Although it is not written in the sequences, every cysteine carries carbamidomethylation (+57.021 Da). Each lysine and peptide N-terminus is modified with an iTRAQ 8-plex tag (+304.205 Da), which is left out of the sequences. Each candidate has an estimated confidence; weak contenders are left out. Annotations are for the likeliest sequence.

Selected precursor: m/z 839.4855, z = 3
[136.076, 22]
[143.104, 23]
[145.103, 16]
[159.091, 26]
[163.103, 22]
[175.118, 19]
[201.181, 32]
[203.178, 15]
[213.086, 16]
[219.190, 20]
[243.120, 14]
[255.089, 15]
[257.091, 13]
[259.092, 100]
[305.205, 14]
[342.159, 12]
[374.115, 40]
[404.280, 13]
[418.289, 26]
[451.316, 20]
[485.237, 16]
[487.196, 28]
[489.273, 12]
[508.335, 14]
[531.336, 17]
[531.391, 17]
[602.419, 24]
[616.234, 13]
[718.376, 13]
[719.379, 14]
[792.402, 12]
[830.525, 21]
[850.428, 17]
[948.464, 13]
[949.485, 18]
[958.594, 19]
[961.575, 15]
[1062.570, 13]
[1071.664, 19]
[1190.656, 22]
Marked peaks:
418.289: b1
451.316: y1
485.237: int(LEQN)
508.335: y2
531.391: b2
602.419: b3
830.525: b5
958.594: b6
961.575: y6
1071.664: b7
Candidate peptides: {"LLAVEQLLEQNPDLQGK": "99%"}
Modified residues: only the fixed ones
Monoisotopic mass: 2515.4471 Da
Mass error: -4.9 ppm
Bond coverage: 9 of 16
Measured neutral mass: 2515.435 Da

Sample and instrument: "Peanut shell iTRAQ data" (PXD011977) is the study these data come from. Organism of origin: Arachis hypogaea. Experimental condition: run type: fraction series; material: shell; extract: high-pH reversed-phase peptide fraction; itraq channels: mixed treatment conditions. Peptides were generated by digestion with trypsin. Instrument | TripleTOF 5600.